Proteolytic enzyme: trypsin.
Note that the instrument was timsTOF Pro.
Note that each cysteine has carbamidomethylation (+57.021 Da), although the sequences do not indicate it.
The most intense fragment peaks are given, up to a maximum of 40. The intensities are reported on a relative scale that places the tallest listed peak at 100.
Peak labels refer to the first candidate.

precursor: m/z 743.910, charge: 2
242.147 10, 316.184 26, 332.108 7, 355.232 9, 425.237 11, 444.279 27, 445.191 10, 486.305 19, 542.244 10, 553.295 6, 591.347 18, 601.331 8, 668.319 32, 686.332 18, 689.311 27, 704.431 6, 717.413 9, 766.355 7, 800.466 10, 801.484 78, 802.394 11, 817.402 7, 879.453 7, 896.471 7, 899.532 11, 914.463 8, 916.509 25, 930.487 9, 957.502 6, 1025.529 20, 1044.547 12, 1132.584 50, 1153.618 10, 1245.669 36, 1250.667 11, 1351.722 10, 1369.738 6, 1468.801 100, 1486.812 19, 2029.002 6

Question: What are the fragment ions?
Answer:
ion	m/z
y_7	801.48
y_10	1132.58
y_11	1245.67
b_6-H2O	668.32
y_4	444.28
y_3	316.18
y_8	916.51
b_9-H2O	1025.53
precursor	1486.81
int PLFK	486.31
y_5	591.35
b_6	686.33
b_4-NH3	425.24
b_11-H2O	1250.67
b_10-H2O	1153.62
int ISED	445.19
b_2	242.15
b_12-H2O	1351.72
b_3	355.23
b_7-NH3	766.36
int SED	332.11
b_8	896.47
b_5-H2O	553.30
y_6	704.43
b_12	1369.74

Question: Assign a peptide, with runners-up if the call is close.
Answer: QIISEDPLFKPTV
Certainty: firm

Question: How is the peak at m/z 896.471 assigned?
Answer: The identity of the m/z 896.471 peak is b_8: the first 8 residues (QIISEDPL), charge 1+.

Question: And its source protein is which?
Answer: Fetuin B (fetub, A0A6P6J0I6, Carassius auratus), residues 465 to 477 (other genes whose proteins hold it: 3).

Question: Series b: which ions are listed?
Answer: b2, b3, b6, b8 and b12.

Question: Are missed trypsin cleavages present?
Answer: Missed cleavages: none.